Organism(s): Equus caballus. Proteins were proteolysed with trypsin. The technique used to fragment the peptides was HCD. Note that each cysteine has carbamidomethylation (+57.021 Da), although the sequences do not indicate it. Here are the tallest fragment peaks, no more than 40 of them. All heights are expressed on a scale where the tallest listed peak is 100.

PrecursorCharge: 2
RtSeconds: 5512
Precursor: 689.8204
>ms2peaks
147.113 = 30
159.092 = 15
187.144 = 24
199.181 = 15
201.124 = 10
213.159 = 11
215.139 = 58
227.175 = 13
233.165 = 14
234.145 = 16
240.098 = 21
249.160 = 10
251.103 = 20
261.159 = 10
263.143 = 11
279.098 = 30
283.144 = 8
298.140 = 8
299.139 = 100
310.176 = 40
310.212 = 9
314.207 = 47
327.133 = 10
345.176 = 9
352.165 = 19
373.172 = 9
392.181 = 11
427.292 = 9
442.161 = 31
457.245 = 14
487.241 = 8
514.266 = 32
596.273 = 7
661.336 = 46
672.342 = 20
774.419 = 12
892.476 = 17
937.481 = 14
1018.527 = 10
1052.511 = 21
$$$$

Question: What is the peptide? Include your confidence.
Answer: YYDYIFGFYK, probability 0.99

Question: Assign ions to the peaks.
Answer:
147.11 → y1
310.18 → y2
457.25 → y3
514.27 → y4
661.34 → y5
774.42 → y6
937.48 → y7
1052.51 → y8
327.13 → b2
442.16 → b3
299.14 → a2
233.17 → IF-CO internal
251.10 → YD-CO internal
261.16 → IF internal
279.10 → YD internal
352.17 → FGF internal
392.18 → DYI internal